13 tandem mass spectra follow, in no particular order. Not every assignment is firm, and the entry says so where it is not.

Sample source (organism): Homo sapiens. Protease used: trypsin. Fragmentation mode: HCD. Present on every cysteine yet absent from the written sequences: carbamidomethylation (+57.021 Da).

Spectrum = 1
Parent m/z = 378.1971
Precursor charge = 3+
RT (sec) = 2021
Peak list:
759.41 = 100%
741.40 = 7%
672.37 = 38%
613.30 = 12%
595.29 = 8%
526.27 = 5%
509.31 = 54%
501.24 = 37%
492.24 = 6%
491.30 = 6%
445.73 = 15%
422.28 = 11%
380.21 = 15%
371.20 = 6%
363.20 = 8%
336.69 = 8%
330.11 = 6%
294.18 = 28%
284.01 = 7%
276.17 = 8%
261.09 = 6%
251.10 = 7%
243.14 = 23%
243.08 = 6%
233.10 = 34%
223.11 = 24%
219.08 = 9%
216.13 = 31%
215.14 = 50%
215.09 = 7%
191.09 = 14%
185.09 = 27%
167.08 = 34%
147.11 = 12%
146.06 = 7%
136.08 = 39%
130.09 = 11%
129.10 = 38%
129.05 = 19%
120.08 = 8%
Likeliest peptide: LEMSYSKFK, 99%
Chemical formula: C52H81N11O15S; Matched intensity: 83%; Source protein: UDP-N-acetylglucosamine--dolichyl-phosphate N-acetylglucosaminephosphotransferase (DPAGT1, Q9H3H5); Protein positions: 314-322; Organism: Homo sapiens
Interpreted peaks: 147.11 -> y1+, 294.18 -> y2+, 422.28 -> y3+, 509.31 -> y4+, 672.37 -> y5+, 336.69 -> y5++, 759.41 -> y6+, 380.21 -> y6++, 445.73 -> y7++, 243.14 -> b2+, 129.10 -> y1-H2O+, 130.09 -> y1-NH3+, 276.17 -> y2-H2O+, 491.30 -> y4-H2O+, 741.40 -> y6-H2O+, 371.20 -> y6-H2O++, 501.24 -> y8-H2O++, 215.14 -> a2+, 191.09 -> int. MS-CO, 216.13 -> int. SK, 219.08 -> int. MS, 223.11 -> int. SY-CO, 233.10 -> int. EM-CO, 243.08 -> int. EM-H2O, 251.10 -> int. SY, 261.09 -> int. EM, 363.20 -> int. SKF, 526.27 -> int. YSKF, 120.08 -> imm F, 136.08 -> imm Y

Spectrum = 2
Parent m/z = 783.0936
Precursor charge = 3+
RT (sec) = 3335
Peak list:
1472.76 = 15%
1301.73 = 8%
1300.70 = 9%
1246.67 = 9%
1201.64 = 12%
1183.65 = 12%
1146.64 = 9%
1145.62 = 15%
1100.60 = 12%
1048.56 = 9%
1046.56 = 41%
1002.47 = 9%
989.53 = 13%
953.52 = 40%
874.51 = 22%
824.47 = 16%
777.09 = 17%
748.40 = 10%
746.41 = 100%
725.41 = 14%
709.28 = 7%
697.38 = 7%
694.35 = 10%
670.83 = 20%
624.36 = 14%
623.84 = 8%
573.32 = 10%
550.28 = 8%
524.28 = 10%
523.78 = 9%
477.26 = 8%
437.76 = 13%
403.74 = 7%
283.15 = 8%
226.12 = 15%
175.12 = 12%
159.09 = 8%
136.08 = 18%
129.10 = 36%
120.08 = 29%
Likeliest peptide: LRQVGATVEFTVGDKPVNNFR, 90%
Chemical formula: C104H167N31O31; Matched intensity: 51%; Source protein: Protein unc-119 homolog A (UNC119, Q13432); Protein positions: 140-160; Organism: Homo sapiens
Interpreted peaks: 175.12 -> y1+, 550.28 -> y4+, 746.41 -> y6+, 874.51 -> y7+, 437.76 -> y7++, 989.53 -> y8+, 1046.56 -> y9+, 523.78 -> y9++, 1145.62 -> y10+, 573.32 -> y10++, 1246.67 -> y11+, 623.84 -> y11++, 697.38 -> y12++, 1301.73 -> b12+, 777.09 -> prec-H2O+++, 120.08 -> imm F, 524.28 -> y9++ iso1

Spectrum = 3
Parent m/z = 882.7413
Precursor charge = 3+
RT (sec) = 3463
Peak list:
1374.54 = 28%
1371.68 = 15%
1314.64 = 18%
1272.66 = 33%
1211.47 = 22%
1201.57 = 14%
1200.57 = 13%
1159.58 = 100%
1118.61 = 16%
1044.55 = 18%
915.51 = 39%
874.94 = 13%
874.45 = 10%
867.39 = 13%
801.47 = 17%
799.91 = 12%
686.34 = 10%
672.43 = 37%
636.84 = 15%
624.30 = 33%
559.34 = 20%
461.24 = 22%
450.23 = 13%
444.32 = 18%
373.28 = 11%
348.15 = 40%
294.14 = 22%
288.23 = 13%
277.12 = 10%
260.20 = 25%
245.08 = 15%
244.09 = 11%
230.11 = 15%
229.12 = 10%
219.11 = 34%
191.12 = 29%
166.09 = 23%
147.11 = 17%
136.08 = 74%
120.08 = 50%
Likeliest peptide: AFELYDQDGN(deam)GYIDENELDALLK, 95%
Chemical formula: C117H172N26O44; Matched intensity: 78%; Source protein: Calbindin (CALB1, P05937); Protein positions: 194-216; Organism: Homo sapiens
Interpreted peaks: 147.11 -> y1+, 260.20 -> y2+, 373.28 -> y3+, 444.32 -> y4+, 559.34 -> y5+, 672.43 -> y6+, 801.47 -> y7+, 915.51 -> y8+, 1044.55 -> y9+, 1159.58 -> y10+, 1272.66 -> y11+, 636.84 -> y11++, 219.11 -> b2+, 348.15 -> b3+, 461.24 -> b4+, 624.30 -> b5+, 867.39 -> b7+, 1211.47 -> b11+, 1374.54 -> b12+, 191.12 -> a2+, 229.12 -> int. ID, 244.09 -> int. DQ, 245.08 -> int. DE, 277.12 -> int. FE, 120.08 -> imm F, 136.08 -> imm Y

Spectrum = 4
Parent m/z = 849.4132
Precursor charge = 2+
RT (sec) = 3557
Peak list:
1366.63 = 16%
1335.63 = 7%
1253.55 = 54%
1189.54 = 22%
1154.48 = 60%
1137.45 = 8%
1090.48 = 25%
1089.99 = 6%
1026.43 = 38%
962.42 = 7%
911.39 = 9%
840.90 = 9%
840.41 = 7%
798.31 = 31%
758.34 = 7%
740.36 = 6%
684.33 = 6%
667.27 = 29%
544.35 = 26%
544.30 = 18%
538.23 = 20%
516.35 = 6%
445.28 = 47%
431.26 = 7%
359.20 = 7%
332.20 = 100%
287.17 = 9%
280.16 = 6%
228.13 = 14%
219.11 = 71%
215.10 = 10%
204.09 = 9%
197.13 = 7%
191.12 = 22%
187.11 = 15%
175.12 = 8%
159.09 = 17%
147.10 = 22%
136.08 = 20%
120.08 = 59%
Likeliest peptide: AFLLVQDIMEDTM(ox)R, 99%
Chemical formula: C73H120N18O24S2; Matched intensity: 81%; Source protein: Macrophage colony-stimulating factor 1 (CSF1, P09603); Protein positions: 85-98; Organism: Homo sapiens
Interpreted peaks: 175.12 -> y1+, 538.23 -> y4+, 667.27 -> y5+, 798.31 -> y6+, 911.39 -> y7+, 1026.43 -> y8+, 1154.48 -> y9+, 1253.55 -> y10+, 1366.63 -> y11+, 740.36 -> y12++, 219.11 -> b2+, 332.20 -> b3+, 445.28 -> b4+, 544.35 -> b5+, 359.20 -> y3-CH4SO+, 962.42 -> y8-CH4SO+, 1090.48 -> y9-CH4SO+, 1137.45 -> y9-NH3+, 1189.54 -> y10-CH4SO+, 191.12 -> a2+, 516.35 -> a5+, 840.41 -> prec-H2O++, 840.90 -> prec-NH3++, 228.13 -> int. VQ, 120.08 -> imm F

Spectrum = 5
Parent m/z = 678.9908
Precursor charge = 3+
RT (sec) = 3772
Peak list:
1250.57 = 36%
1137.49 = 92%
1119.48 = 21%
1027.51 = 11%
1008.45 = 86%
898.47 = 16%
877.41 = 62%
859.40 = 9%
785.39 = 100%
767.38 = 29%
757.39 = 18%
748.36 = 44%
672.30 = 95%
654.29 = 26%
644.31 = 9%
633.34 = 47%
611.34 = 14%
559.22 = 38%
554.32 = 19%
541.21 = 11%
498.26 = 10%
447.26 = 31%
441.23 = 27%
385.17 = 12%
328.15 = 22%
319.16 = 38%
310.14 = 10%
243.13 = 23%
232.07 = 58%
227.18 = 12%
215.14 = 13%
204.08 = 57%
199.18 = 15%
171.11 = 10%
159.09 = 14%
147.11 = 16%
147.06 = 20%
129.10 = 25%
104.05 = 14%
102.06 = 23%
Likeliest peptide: (carb)-MGPTELLIEMEDWKGDK, 99%
Chemical formula: C88H139N21O30S2; Matched intensity: 97%; Source protein: Fibrinogen beta chain (FGB, P02675); Protein positions: 335-351; Organism: Homo sapiens
Interpreted peaks: 147.11 -> y1+, 319.16 -> y3+, 447.26 -> y4+, 633.34 -> y5+, 748.36 -> y6+, 877.41 -> y7+, 1008.45 -> y8+, 1137.49 -> y9+, 1250.57 -> y10+, 232.07 -> b2+, 559.22 -> b5+, 672.30 -> b6+, 785.39 -> b7+, 898.47 -> b8+, 1027.51 -> b9+, 129.10 -> y1-H2O+, 859.40 -> y7-H2O+, 1119.48 -> y9-H2O+, 541.21 -> b5-H2O+, 654.29 -> b6-H2O+, 767.38 -> b7-H2O+, 147.06 -> a1+, 204.08 -> a2+, 644.31 -> a6+, 757.39 -> a7+, 199.18 -> int. LL-CO, 215.14 -> int. EL-CO, 227.18 -> int. LL, 243.13 -> int. EL, 310.14 -> int. PTE-H2O, 328.15 -> int. PTE, 385.17 -> int. GPTE, 441.23 -> int. PTEL, 554.32 -> int. PTELL, 102.06 -> imm E, 104.05 -> imm M, 159.09 -> imm W

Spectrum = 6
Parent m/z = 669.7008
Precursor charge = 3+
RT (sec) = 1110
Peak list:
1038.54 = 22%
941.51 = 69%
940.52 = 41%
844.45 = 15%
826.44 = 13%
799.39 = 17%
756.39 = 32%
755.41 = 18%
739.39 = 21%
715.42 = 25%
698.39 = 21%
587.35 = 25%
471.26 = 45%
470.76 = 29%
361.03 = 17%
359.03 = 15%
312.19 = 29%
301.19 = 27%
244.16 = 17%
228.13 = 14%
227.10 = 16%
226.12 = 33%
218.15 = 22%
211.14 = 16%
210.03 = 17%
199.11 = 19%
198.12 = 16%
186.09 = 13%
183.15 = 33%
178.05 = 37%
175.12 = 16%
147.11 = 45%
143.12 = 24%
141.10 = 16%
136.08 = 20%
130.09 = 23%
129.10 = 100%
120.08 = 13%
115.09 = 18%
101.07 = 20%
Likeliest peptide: LKEQGQAPITPQ(deam)QGQALAK, 60% / LKEQGQ(deam)APITPQQGQALAK, 15% / LKEQ(deam)GQAPITPQQGQALAK, 15%
Positional isomers that this scan does not fully resolve.
Source protein: Rho-related GTP-binding protein RhoG (RHOG, P84095); Protein positions: 129-147; Organism: Homo sapiens
Interpreted peaks (top candidate): 147.11 -> y1+, 218.15 -> y2+, 587.35 -> y6+, 715.42 -> y7+, 844.45 -> y8+, 941.51 -> y9+, 471.26 -> y9++, 755.41 -> b7+, 739.39 -> b14++, 129.10 -> y1-H2O+, 130.09 -> y1-NH3+, 698.39 -> y7-NH3+, 312.19 -> int. PIT, 101.07 -> imm Q

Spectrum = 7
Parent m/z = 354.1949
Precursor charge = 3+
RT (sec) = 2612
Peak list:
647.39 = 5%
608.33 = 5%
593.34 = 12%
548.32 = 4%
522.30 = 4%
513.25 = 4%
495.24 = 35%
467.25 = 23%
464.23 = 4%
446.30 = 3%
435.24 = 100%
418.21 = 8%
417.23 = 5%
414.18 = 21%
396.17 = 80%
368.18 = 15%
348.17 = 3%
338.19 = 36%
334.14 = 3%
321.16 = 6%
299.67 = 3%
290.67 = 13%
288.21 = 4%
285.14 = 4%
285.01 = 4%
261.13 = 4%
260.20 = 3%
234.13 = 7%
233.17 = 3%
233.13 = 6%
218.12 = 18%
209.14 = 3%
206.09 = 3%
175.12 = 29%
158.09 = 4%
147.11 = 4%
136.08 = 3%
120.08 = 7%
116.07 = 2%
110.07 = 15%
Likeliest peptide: EFHVLPYR, 90%
Chemical formula: C51H73N13O12; Matched intensity: 77%
Interpreted peaks: 175.12 -> y1+, 338.19 -> y2+, 435.24 -> y3+, 218.12 -> y3++, 548.32 -> y4+, 647.39 -> y5+, 414.18 -> b3+, 513.25 -> b4+, 158.09 -> y1-NH3+, 321.16 -> y2-NH3+, 417.23 -> y3-H2O+, 418.21 -> y3-NH3+, 396.17 -> b3-H2O+, 495.24 -> b4-H2O+, 608.33 -> b5-H2O+, 233.13 -> int. PY-CO, 261.13 -> int. PY, 285.14 -> int. FH, 110.07 -> imm H, 120.08 -> imm F, 136.08 -> imm Y

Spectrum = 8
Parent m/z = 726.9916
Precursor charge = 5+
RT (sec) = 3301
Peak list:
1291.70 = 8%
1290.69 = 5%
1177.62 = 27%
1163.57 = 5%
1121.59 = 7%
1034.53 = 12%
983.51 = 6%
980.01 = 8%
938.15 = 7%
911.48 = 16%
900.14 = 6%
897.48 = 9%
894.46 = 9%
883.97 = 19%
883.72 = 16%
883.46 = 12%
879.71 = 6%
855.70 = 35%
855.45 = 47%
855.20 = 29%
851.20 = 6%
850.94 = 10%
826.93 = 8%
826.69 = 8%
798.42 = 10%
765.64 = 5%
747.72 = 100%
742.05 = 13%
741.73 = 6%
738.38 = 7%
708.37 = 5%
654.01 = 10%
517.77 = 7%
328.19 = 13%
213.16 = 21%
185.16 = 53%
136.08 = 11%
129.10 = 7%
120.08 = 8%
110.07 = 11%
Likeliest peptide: VLDILQHIQTLDPGQHGAVGYLVQHTLEHIER with an M+1 precursor, 90%
Chemical formula: C162H257N47O48; Matched intensity: 50%; Source protein: F-box only protein 21 (FBXO21, O94952); Protein positions: 450-481; Organism: Homo sapiens
Interpreted peaks: 897.48 -> y7+, 1034.53 -> y8+, 517.77 -> y8++, 911.48 -> y16++, 980.01 -> y17++, 747.72 -> y20+++, 900.14 -> y24+++, 983.51 -> y26+++, 1177.62 -> y31+++, 213.16 -> b2+, 328.19 -> b3+, 185.16 -> a2+, 110.07 -> imm H, 136.08 -> imm Y

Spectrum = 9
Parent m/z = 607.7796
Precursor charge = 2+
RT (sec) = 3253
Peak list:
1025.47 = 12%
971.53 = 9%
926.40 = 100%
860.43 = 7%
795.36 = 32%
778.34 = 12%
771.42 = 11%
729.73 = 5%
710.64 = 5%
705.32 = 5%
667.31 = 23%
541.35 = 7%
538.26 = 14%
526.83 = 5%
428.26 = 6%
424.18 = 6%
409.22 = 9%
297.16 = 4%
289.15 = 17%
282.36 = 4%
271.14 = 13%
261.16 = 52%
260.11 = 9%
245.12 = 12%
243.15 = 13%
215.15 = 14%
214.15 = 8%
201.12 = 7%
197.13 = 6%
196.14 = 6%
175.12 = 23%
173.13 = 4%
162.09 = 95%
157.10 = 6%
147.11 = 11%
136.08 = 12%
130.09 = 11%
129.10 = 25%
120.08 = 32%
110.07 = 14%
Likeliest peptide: (ac)-FVMQEEFSR, 99%
Chemical formula: C54H79N13O17S; Matched intensity: 68%; Source protein: Protein disulfide-isomerase A3 (PDIA3, P30101); Protein positions: 336-344; Organism: Homo sapiens
Interpreted peaks: 175.12 -> y1+, 409.22 -> y3+, 538.26 -> y4+, 667.31 -> y5+, 795.36 -> y6+, 926.40 -> y7+, 1025.47 -> y8+, 289.15 -> b2+, 245.12 -> y2-NH3+, 778.34 -> y6-NH3+, 271.14 -> b2-H2O+, 162.09 -> a1+, 261.16 -> a2+, 260.11 -> int. MQ, 120.08 -> imm F

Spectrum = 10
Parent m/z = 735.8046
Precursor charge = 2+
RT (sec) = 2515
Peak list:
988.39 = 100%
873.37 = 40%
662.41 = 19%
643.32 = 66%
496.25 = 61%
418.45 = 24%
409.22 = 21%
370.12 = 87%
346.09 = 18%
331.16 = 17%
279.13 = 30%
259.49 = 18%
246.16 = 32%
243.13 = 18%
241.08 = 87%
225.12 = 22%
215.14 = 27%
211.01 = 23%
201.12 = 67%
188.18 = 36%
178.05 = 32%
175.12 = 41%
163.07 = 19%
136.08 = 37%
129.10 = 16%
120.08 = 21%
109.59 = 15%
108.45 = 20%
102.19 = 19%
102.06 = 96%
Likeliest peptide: (pyro)-QEELDDDFSYAR, 99%
Chemical formula: C63H87N15O26; Matched intensity: 69%; Source protein: Gamma-tubulin complex component 6 (TUBGCP6, Q96RT7); Protein positions: 725-736; Organism: Homo sapiens
Interpreted peaks: 175.12 -> y1+, 246.16 -> y2+, 409.22 -> y3+, 496.25 -> y4+, 643.32 -> y5+, 873.37 -> y7+, 988.39 -> y8+, 241.08 -> b2+, 370.12 -> b3+, 215.14 -> int. EL-CO, 225.12 -> int. EL-H2O, 243.13 -> int. EL, 346.09 -> int. DDD, 102.06 -> imm E, 120.08 -> imm F, 136.08 -> imm Y

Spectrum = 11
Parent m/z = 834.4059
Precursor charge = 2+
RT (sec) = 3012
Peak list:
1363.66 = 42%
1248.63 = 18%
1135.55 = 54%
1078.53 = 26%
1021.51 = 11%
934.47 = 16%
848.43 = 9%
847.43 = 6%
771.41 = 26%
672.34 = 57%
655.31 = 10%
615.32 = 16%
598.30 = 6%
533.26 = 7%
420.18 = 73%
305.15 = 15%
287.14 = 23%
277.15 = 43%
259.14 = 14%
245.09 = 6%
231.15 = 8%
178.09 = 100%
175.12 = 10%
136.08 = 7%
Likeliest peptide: (ac)-YVDLGGSYVGPTQNR, 99%
Chemical formula: C73H110N20O25; Matched intensity: 93%; Source protein: Amine oxidase [flavin-containing] B (MAOB, P27338); Protein positions: 53-67; Organism: Homo sapiens
Interpreted peaks: 175.12 -> y1+, 615.32 -> y5+, 672.34 -> y6+, 771.41 -> y7+, 934.47 -> y8+, 1021.51 -> y9+, 1078.53 -> y10+, 1135.55 -> y11+, 1248.63 -> y12+, 1363.66 -> y13+, 305.15 -> b2+, 420.18 -> b3+, 533.26 -> b4+, 598.30 -> y5-NH3+, 655.31 -> y6-NH3+, 287.14 -> b2-H2O+, 178.09 -> a1+, 277.15 -> a2+, 136.08 -> imm Y

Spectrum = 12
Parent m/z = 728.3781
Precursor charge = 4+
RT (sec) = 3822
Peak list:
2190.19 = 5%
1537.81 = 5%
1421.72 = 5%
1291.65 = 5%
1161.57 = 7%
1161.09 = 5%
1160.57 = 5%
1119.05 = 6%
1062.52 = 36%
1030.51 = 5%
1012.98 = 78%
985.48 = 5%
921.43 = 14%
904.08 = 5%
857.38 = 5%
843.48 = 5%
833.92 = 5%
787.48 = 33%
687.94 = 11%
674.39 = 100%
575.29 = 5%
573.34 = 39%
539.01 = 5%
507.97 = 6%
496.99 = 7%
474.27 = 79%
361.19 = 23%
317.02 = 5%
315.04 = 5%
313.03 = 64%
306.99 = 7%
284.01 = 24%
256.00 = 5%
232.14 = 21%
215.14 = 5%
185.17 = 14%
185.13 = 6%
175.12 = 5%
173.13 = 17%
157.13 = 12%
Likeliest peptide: ALQDFEEPDKLHIQMNDVITVIEGR, 90%
Chemical formula: C127H204N34O42S; Matched intensity: 65%; Source protein: Activated CDC42 kinase 1 (TNK2, Q07912); Protein positions: 395-419; Organism: Homo sapiens
Interpreted peaks: 175.12 -> y1+, 232.14 -> y2+, 361.19 -> y3+, 474.27 -> y4+, 573.34 -> y5+, 674.39 -> y6+, 787.48 -> y7+, 185.13 -> b2+, 575.29 -> b5+, 1012.98 -> b17++, 1062.52 -> b18++, 1119.05 -> b19++, 1160.57 -> b20-H2O++, 157.13 -> a2+, 215.14 -> int. IT

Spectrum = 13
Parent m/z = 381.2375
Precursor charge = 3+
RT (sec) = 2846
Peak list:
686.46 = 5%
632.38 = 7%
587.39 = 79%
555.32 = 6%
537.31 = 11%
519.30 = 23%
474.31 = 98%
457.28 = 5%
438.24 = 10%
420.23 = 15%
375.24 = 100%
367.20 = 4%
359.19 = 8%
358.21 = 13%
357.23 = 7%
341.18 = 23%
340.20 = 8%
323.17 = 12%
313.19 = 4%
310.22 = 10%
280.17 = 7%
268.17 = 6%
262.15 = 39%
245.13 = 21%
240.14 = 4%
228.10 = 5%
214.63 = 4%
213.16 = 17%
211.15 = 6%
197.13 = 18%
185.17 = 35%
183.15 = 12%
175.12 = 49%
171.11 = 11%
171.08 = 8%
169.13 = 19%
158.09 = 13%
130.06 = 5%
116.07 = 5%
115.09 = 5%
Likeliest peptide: IGSTPVLVLSR, 99%
Chemical formula: C51H92N14O15; Matched intensity: 80%; Source protein: Cytochrome P450 1A2 (CYP1A2, P05177); Protein positions: 80-90; Organism: Homo sapiens
Interpreted peaks: 175.12 -> y1+, 262.15 -> y2+, 375.24 -> y3+, 474.31 -> y4+, 587.39 -> y5+, 686.46 -> y6+, 171.11 -> b2+, 359.19 -> b4+, 555.32 -> b6+, 158.09 -> y1-NH3+, 245.13 -> y2-NH3+, 357.23 -> y3-H2O+, 358.21 -> y3-NH3+, 457.28 -> y4-NH3+, 240.14 -> b3-H2O+, 341.18 -> b4-H2O+, 438.24 -> b5-H2O+, 537.31 -> b6-H2O+, 169.13 -> int. PV-CO, 185.17 -> int. VL-CO, 197.13 -> int. PV, 213.16 -> int. VL